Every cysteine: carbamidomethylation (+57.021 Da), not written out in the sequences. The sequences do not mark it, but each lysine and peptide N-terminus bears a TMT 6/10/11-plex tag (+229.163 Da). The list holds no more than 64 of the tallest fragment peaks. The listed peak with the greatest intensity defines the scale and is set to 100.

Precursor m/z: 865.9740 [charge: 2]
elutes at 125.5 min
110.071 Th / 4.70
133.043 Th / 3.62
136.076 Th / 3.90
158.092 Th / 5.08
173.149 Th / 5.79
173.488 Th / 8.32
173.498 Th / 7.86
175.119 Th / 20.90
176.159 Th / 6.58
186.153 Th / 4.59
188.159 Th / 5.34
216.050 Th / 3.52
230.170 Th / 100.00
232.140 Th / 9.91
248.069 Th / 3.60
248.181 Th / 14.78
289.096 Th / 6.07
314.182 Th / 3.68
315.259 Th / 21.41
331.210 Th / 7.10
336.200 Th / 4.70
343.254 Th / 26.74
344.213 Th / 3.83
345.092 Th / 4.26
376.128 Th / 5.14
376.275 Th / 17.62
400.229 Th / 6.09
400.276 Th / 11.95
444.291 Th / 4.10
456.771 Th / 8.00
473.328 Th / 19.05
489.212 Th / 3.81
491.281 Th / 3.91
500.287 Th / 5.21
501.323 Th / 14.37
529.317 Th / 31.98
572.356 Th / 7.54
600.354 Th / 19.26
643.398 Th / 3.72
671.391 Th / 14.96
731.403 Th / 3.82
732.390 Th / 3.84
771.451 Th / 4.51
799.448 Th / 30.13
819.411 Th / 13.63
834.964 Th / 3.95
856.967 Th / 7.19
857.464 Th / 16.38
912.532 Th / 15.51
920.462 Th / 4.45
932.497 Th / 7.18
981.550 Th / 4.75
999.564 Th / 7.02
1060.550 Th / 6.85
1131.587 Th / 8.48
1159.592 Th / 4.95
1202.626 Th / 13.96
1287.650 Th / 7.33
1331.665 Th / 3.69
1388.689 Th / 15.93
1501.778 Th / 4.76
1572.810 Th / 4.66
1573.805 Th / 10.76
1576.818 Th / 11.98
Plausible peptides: {"LGEAAQLSCQIVGR": 0.99}
Calculated mass: 1729.9348 Da
Precursor error: -0.8 ppm
Share of listed intensity explained: 73%
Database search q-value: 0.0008
Observed mass: 1729.933 Da
Order taken from the database: none
Peak identities: 133.04 [imm C(cam)] | 158.09 [y1-NH3] | 175.12 [y1] | 230.17 [tag ion] | 232.14 [y2] | 248.07 [internal SC] | 289.10 [internal CQ] | 314.18 [y3-NH3] | 315.26 [a1] | 331.21 [y3] | 343.25 [b1] | 376.13 [internal SCQ] | 400.28 [b2] | 444.29 [y4] | 489.21 [internal QLSC] | 501.32 [a3] | 529.32 [b3] | 572.36 [y5] | 600.35 [b4] | 643.40 [a5] | 671.39 [b5] | 771.45 [a6] | 799.45 [b6] | 819.41 [y7] | 856.97 [prec-H2O^2+] | 857.46 [prec-NH3^2+] | 912.53 [b7] | 932.50 [y8] | 981.55 [b8-H2O] | 999.56 [b8] | 1060.55 [y9] | 1131.59 [y10] | 1159.59 [b9] | 1202.63 [y11] | 1287.65 [b10] | 1331.67 [y12] | 1388.69 [y13]

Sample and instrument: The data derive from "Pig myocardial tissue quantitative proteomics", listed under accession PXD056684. This sample is of Sus scrofa domesticus origin. Experimental condition: strain: Large White; material: myocardial tissue. Proteolytic enzyme: trypsin. MS2 spectra: HCD, acquired on Orbitrap Fusion.